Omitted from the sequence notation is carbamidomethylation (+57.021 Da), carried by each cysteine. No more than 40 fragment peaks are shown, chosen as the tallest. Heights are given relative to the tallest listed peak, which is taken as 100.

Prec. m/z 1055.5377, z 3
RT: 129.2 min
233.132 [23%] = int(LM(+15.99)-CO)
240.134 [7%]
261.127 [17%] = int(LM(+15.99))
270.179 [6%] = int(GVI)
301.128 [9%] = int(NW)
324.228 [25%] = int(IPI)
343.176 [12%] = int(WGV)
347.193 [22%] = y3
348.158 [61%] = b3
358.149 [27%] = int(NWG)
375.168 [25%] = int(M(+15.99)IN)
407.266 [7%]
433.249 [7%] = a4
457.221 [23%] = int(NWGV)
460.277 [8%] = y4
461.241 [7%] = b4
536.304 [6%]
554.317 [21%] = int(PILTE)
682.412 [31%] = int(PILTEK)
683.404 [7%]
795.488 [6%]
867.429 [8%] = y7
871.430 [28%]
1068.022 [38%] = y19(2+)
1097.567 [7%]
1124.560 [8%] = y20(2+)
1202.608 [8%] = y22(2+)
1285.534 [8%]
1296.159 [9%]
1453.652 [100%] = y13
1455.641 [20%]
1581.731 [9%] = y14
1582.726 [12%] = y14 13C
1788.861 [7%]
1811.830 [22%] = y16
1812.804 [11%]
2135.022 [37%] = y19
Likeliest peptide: SLM(+15.99)INWGVIPILTEKPASTDDMFEIAEK (0.90)
Modifications: oxidation on M3; Molecular formula: C142H226N32O45S2; Calculated mass: 3163.5821 Da; Precursor error: +2.9 ppm; Matched intensity: 82%; Species: Streptococcus mutans; Measured neutral mass: 3163.591 Da

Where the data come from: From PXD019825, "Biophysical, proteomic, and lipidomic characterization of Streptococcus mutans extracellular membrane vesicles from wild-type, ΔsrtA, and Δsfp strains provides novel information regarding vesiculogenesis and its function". The sample material stems from Streptococcus mutans serotype C. The sample: material: cytoplasmic membrane; medium: Terleckyj defined medium; genotype: srtA deletion. The digestion used trypsin. Mass spectrometer used: Q Exactive HF.